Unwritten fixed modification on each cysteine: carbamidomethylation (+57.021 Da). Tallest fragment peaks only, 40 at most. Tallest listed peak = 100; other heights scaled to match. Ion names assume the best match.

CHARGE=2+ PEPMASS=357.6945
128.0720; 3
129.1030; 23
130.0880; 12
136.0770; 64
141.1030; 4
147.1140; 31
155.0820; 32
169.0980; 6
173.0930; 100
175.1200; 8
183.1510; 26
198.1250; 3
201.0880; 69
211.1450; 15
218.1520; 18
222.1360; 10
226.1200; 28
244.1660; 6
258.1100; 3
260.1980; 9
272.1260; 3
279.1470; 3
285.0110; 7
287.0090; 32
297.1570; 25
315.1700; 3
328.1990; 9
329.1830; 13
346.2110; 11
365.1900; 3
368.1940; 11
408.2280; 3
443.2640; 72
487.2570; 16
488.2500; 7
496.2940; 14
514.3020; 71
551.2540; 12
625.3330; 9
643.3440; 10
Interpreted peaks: 147.11 [y1], 218.15 [y2], 346.21 [y3], 443.26 [y4], 222.14 [y4 2+], 514.30 [y5], 643.34 [y6], 201.09 [b2], 272.13 [b3], 129.10 [y1-H2O], 130.09 [y1-NH3], 328.20 [y3-H2O], 329.18 [y3-NH3], 625.33 [y6-H2O], 551.25 [b6-NH3], 173.09 [a2], 141.10 [internal AP-CO], 169.10 [internal AP], 198.13 [internal PQ-CO], 226.12 [internal PQ], 297.16 [internal APQ], 368.19 [internal APQA]
Assignment: AEAPQAK - 99%
Formula: C30H51N9O11
Bond coverage: 6 of 6
Measured neutral mass: 713.374 Da
Stretches of unproven order: none

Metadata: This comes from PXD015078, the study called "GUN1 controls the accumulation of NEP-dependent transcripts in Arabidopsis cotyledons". The specimen is from Arabidopsis thaliana. Soluble proteins from ground 6 DAS seedlings in HEPES buffer, short SDS-PAGE, in-gel trypsin digestion; nanoLC on a 40 cm C18 column, 60 min gradient, Q Exactive HF DDA (top 30). Conditions of this sample: strain: Col-0; genotype: wild type; material: seedlings (cotyledons); treatment: lincomycin; time: 6 days after sowing; extract: soluble protein fraction. enzyme=trypsin.